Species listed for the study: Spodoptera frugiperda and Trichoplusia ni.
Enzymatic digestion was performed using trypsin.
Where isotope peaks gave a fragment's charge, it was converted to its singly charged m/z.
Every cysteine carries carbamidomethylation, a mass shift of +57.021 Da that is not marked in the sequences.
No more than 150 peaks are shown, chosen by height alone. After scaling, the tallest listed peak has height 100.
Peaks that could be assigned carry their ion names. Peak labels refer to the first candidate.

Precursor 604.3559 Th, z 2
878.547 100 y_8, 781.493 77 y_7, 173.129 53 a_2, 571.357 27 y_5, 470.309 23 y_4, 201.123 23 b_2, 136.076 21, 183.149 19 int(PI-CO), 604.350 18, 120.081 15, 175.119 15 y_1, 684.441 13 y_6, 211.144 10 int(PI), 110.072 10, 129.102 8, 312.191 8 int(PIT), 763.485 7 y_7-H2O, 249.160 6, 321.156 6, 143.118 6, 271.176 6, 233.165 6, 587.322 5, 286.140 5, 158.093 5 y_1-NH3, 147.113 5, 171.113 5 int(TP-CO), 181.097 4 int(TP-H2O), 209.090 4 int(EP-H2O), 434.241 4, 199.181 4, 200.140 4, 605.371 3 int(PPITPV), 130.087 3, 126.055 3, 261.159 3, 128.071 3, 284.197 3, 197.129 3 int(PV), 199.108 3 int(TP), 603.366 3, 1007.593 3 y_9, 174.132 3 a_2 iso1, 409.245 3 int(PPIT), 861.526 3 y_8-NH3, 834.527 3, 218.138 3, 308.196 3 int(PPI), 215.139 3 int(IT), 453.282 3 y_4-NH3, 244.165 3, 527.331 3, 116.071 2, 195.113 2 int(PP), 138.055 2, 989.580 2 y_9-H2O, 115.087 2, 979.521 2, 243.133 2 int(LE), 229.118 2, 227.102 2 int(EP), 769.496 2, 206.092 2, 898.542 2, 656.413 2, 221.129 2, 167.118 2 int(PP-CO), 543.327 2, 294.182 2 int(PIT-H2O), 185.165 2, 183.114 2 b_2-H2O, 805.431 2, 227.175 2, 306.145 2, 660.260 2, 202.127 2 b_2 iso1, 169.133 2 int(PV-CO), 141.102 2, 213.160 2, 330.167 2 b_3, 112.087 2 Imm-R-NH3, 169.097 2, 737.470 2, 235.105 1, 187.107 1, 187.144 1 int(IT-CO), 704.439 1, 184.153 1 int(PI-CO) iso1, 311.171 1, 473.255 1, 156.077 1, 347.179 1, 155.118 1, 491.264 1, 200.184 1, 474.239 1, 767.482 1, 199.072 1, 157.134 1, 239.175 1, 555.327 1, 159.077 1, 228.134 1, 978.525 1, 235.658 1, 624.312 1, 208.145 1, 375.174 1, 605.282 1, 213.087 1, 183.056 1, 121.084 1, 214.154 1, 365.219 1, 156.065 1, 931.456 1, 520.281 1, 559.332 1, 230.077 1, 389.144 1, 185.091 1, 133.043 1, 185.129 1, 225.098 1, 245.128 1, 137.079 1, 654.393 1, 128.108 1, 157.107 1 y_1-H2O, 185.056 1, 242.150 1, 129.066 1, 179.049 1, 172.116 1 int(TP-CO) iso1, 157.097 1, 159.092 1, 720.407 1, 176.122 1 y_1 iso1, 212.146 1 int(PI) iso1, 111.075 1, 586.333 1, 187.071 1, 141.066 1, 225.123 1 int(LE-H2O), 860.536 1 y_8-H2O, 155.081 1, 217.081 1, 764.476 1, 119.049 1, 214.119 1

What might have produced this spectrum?
SLEPPITPVVR (99%)

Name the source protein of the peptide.
cGMP-dependent protein kinase (LOC118272099, A0A2H1W9X7, Spodoptera frugiperda), residues 1022 to 1032 (shared; other genes: 1).

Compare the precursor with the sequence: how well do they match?
m/z calculated: 604.3559. Resulting error: 0.0 ppm.

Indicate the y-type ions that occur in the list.
y1, y4, y5, y6, y7, y8 and y9.

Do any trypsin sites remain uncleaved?
No.